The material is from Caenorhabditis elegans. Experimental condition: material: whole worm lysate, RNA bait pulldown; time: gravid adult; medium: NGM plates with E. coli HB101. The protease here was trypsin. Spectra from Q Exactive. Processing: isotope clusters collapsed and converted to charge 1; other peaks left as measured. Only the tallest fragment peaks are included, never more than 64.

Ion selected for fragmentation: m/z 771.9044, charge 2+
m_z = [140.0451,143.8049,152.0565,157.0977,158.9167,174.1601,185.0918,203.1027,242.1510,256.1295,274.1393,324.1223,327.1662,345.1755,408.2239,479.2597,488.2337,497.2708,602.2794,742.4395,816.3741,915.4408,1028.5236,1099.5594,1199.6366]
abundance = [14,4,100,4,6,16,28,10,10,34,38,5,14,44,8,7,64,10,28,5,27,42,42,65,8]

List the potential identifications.
#1 TTAAVALVDVNPEDK - high

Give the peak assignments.
488.23 y4; 602.28 y5; 816.37 y7; 915.44 y8; 1028.52 y9; 1099.56 y10; 203.10 b2; 274.14 b3; 345.18 b4; 185.09 b2-H2O; 256.13 b3-H2O; 327.17 b4-H2O; 497.27 b6-H2O; 242.15 internal AAV

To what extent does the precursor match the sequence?
The error is +0.4 ppm relative to the theoretical m/z of 771.9041.